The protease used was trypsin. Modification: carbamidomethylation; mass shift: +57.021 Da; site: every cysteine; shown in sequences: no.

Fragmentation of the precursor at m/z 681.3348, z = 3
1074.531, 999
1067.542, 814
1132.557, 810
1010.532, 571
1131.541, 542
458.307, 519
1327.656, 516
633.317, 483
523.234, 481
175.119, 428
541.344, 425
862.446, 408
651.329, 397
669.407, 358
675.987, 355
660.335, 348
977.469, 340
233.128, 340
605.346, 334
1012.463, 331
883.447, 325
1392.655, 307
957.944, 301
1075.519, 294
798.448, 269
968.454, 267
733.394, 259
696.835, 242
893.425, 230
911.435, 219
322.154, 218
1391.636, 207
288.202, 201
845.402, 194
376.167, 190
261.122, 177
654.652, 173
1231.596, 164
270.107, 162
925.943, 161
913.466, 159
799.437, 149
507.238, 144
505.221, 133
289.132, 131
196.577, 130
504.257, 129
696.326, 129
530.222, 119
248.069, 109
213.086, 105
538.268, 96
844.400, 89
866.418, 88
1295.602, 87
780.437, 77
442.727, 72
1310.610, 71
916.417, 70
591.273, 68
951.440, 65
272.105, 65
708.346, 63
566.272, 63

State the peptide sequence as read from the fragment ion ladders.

With m/z 681.3348 and charge 3+, the precursor has a neutral mass of 2040.983 Da.

The y ladder begins at 19.018 (water plus a proton) and is read from the C-terminus:
y1 175.119: +156.101 = R
y2 288.202: +113.083 = L/I
y4 458.307: +170.105 = a gap (could be A + V, or G + L/I, in either order)
y5 605.346: +147.039 = M(+15.99)
y6 733.394: +128.048 = Q
y7 862.446: +129.052 = E
y8 977.469: +115.023 = D
y9 1074.531: +97.062 = P
y10 1131.541: +57.010 = G
MH+ minus the last y ion: 910.45 = residues not identified by this step

Start at 1.007 (a proton) and follow the b series from the N-terminus:
b2 289.132: +288.125 = a gap (could be C(+57.02) + K, in either order)
b3 376.167: +87.035 = S
b4 504.257: +128.090 = K
b5 651.329: +147.072 = F
b7 911.435: +260.106 = a gap (could be L/I + M(+15.99), or P + Y, in either order)
b8 968.454: +57.019 = G

Partial sequence: [gap 288.125]SKF[gap 260.106]GPDEQM(ox)[gap 170.105]LR. L stands for leucine or isoleucine, which have the same mass.

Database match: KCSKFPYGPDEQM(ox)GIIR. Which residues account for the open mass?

288.125 Da is KC(cam), whose residues add up to 288.126.
260.106 Da is PY, whose residues add up to 260.116.
170.105 Da is GI, whose residues add up to 170.106.
Calculated mass 2040.976 Da; observed 2040.983 Da.

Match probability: 0.98
Interpreted peaks: {"y9": 1074.531, "y10-CH4SO": 1067.542, "y10": 1131.541, "y4": 458.307, "y12-CH4SO": 1327.656, "b5-H2O": 633.317, "int. CSKF": 523.234, "y1": 175.119, "y5-CH4SO": 541.344, "y7": 862.446, "b5": 651.329, "y6-CH4SO": 669.407, "y8": 977.469, "int. PY-CO": 233.128, "y5": 605.346, "a7": 883.447, "y7-CH4SO": 798.448, "b8": 968.454, "y6": 733.394, "b7-H2O": 893.425, "b7": 911.435, "y12": 1391.636, "y2": 288.202, "b3": 376.167, "int. PY": 261.122, "int. GPD": 270.107, "b16-NH3++": 925.943, "y8-CH4SO": 913.466, "b2": 289.132, "b4": 504.257, "y12++": 696.326, "int. PYGPD": 530.222, "int. CS": 248.069, "int. PD": 213.086, "b8-NH3": 951.440, "b2-NH3": 272.105, "y10++": 566.272}